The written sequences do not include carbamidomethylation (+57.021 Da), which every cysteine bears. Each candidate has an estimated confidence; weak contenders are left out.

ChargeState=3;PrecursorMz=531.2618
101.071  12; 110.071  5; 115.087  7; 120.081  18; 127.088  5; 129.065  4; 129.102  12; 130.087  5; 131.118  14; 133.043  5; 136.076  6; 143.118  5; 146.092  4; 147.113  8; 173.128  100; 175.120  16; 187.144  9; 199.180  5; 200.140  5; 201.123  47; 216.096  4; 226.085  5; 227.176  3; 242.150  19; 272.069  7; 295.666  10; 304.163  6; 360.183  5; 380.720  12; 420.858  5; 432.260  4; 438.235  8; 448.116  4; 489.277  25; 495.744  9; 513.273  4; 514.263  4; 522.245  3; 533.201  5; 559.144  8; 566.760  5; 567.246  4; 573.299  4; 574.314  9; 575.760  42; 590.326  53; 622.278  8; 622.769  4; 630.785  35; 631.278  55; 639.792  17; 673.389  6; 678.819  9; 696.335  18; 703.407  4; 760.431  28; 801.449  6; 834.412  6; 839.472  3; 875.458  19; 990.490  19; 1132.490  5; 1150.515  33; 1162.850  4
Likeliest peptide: SLLQCDDGITGKER
ID confidence: 0.99
Formula: C64H110N20O25S
Calculated monoisotopic mass: 1590.7672 Da
Precursor error: -2.3 ppm
Bond coverage: 12 of 13
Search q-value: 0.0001
Precursor neutral mass: 1590.764 Da
Order not shown by the fragments: S1-L2
Peak labels:
101.071  12 "imm Q"; 110.071  5 "none"; 115.087  7 "none"; 120.081  18 "none"; 127.088  5 "none"; 129.065  4 "none"; 129.102  12 "none"; 130.087  5 "none"; 131.118  14 "none"; 133.043  5 "imm C(cam)"; 136.076  6 "none"; 143.118  5 "none"; 146.092  4 "none"; 147.113  8 "none"; 173.128  100 "a2"; 175.120  16 "y1"; 187.144  9 "none"; 199.180  5 "int(LL-CO)"; 200.140  5 "none"; 201.123  47 "b2"; 216.096  4 "none"; 226.085  5 "none"; 227.176  3 "int(LL)"; 242.150  19 "int(LQ)"; 272.069  7 "none"; 295.666  10 "y5++"; 304.163  6 "y2"; 360.183  5 "none"; 380.720  12 "y7++"; 420.858  5 "none"; 432.260  4 "y3"; 438.235  8 "y8++"; 448.116  4 "int(CDDG)"; 489.277  25 "y4"; 495.744  9 "y9++"; 513.273  4 "none"; 514.263  4 "none"; 522.245  3 "none"; 533.201  5 "none"; 559.144  8 "none"; 566.760  5 "y10-H2O++"; 567.246  4 "y10-NH3++"; 573.299  4 "y5-NH3"; 574.314  9 "none"; 575.760  42 "y10++"; 590.326  53 "y5"; 622.278  8 "none"; 622.769  4 "none"; 630.785  35 "y11-H2O++"; 631.278  55 "y11-NH3++"; 639.792  17 "y11++"; 673.389  6 "none"; 678.819  9 "none"; 696.335  18 "y12++"; 703.407  4 "y6"; 760.431  28 "y7"; 801.449  6 "none"; 834.412  6 "none"; 839.472  3 "none"; 875.458  19 "y8"; 990.490  19 "y9"; 1132.490  5 "y10-H2O"; 1150.515  33 "y10"; 1162.850  4 "none"

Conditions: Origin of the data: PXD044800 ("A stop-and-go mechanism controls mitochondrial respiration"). organism=Saccharomyces cerevisiae. Conditions of this sample: material: mitochondria. The peptides result from digestion with trypsin. Source instrument: Orbitrap Exploris 480.